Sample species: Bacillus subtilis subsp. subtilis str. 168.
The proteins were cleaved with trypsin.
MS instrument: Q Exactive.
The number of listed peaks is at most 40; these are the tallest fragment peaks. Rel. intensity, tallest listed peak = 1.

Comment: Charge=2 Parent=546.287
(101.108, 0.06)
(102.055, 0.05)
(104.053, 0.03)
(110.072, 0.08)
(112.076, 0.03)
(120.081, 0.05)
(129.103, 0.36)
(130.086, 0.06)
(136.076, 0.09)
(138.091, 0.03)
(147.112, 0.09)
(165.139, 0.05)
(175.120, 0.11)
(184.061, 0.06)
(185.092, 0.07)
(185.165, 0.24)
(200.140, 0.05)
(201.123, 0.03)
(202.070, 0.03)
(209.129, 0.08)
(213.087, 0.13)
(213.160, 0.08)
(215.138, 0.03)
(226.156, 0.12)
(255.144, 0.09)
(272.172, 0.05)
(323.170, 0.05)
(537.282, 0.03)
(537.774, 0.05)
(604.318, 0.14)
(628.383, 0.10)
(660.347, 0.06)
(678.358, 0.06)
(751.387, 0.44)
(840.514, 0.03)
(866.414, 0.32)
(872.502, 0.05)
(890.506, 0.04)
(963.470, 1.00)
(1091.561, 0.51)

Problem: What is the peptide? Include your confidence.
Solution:
1) KPDFGQFPR (99%)

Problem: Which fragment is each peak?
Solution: 101.11: a1+ | 120.08: immonium F | 175.12: y1+ | 185.09: internal-PD-CO | 209.13: b2-NH3+ | 213.09: internal-PD | 226.16: b2+ | 255.14: y2-NH3+ | 272.17: y2+ | 323.17: b3-H2O+ | 537.28: p-H2O++ | 537.77: p-NH3++ | 604.32: y5+ | 751.39: y6+ | 866.41: y7+ | 963.47: y8+ | 1091.56: p+

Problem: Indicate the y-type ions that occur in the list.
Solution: y1, y2, y5, y6, y7 and y8.

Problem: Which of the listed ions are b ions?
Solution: b2.